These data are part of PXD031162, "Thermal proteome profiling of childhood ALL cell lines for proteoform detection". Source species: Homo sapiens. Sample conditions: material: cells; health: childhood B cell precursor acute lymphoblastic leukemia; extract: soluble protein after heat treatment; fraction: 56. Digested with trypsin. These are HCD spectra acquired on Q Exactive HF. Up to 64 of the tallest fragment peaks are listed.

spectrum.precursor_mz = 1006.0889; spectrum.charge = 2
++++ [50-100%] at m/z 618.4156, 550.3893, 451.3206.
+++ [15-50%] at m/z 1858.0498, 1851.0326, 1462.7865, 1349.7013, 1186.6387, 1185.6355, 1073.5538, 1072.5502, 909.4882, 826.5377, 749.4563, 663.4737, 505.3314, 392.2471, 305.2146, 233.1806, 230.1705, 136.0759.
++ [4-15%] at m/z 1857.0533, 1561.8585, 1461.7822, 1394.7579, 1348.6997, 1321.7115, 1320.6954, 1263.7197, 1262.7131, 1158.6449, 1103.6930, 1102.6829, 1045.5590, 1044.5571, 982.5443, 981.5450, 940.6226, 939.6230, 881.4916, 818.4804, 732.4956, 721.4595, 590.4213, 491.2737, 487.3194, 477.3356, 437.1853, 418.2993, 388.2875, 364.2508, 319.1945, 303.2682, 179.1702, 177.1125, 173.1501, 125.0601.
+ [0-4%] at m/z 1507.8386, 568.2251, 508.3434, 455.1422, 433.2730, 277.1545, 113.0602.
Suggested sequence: [TMTpro]-SLLMC[Carbamidomethyl]YLYIVK[TMTpro]
Reliability: 0.99
Mods: a TMTpro tag on the N-terminus, carbamidomethylation on C5 and a TMTpro tag on K11
Molecular formula: C82[13C]14H157N15[15N]4O22S2
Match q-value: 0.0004
Taxon: Homo sapiens
Residues whose order the peaks leave open: none
Labelled peaks:
451.32 → y1
550.39 → y2
618.42 → b3
392.25 → b1
505.33 → b2
663.47 → y3
749.46 → b4
1073.55 → b6 isotope
1185.64 → b7
826.54 → y4
1072.55 → b6
909.49 → b5
305.21 → tag ion
136.08 → Y immonium
1348.70 → b8
939.62 → y5
590.42 → a3
1263.72 → y7 isotope
477.34 → a2
881.49 → a5
487.32 → b2-H2O
1044.56 → a6
1262.71 → y7
1461.78 → b9
437.19 → int(C[Carbamidomethyl]YL)
364.25 → a1
1102.68 → y6
721.46 → a4
1320.70 → a8
277.15 → int(YL)
455.14 → int(MC[Carbamidomethyl]Y)
568.23 → int(LMC[Carbamidomethyl]Y)